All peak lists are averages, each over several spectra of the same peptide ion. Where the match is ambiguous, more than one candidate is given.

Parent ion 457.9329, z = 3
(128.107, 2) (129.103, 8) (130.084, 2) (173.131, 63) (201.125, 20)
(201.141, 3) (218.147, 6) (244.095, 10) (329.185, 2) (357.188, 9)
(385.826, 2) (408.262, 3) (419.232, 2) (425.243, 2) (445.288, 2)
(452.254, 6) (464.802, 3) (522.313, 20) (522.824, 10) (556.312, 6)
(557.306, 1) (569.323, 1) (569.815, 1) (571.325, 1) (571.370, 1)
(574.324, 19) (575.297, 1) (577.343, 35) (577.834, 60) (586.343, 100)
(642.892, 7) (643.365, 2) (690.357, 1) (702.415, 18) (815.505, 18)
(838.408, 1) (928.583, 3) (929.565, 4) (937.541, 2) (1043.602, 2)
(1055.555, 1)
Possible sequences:
1) SIQDLLKEQVAK (0.99)
PTMs: none | Calculated monoisotopic mass: 1370.7769 Da | Explained intensity: 90% | Residues the ladder does not order: A11-K12
Annotated peaks: 129.103: y1-H2O, 130.084: y1-NH3, 173.131: a2, 201.125: b2, 218.147: y2, 244.095: int(QD), 329.185: b3, 408.262: y7 2+, 445.288: y4, 452.254: prec-NH3 3+, 464.802: y8 2+, 522.313: y9 2+, 556.312: y5-H2O, 557.306: b5, 569.323: b10-NH3 2+, 574.324: y5, 577.343: y10-H2O 2+, 577.834: b10 2+, 586.343: y10 2+, 642.892: y11 2+, 702.415: y6, 815.505: y7, 928.583: y8, 1043.602: y9, 1055.555: b9

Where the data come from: Sample species: Zea mays. Fragmentation mode: CID.